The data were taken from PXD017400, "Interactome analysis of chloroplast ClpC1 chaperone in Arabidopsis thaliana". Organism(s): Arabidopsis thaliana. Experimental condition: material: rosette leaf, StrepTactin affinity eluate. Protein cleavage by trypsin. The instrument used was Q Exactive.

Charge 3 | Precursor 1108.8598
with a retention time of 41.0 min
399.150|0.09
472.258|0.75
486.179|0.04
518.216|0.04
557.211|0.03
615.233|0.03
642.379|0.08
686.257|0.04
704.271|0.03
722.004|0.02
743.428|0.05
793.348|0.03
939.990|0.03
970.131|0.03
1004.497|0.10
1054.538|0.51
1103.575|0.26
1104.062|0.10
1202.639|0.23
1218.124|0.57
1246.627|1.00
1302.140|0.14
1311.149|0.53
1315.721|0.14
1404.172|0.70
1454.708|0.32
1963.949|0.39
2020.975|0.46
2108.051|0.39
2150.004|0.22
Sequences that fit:
#1 AESETGEEGPMVTESD[Dehydrated]IQHIVSSWTGIPVEK (confidence 15%)
#2 AESETGEEGPMVT[Dehydrated]ESDIQHIVSSWTGIPVEK (confidence 10%)
#3 AESETGEEGPMVTE[Dehydrated]SDIQHIVSSWTGIPVEK (confidence 10%)
Marked peaks (best match):
399.150|0.09 b4-H2O
472.258|0.75 unassigned
486.179|0.04 unassigned
518.216|0.04 b5
557.211|0.03 b6-H2O
615.233|0.03 unassigned
642.379|0.08 y6
686.257|0.04 b7-H2O
704.271|0.03 b7
722.004|0.02 unassigned
743.428|0.05 y7
793.348|0.03 unassigned
939.990|0.03 unassigned
970.131|0.03 unassigned
1004.497|0.10 unassigned
1054.538|0.51 y19^2+
1103.575|0.26 y10
1104.062|0.10 y20^2+
1202.639|0.23 y11
1218.124|0.57 y22^2+
1246.627|1.00 y23^2+
1302.140|0.14 y24-H2O^2+
1311.149|0.53 y24^2+
1315.721|0.14 y12
1404.172|0.70 y26^2+
1454.708|0.32 y27^2+
1963.949|0.39 unassigned
2020.975|0.46 unassigned
2108.051|0.39 y19
2150.004|0.22 unassigned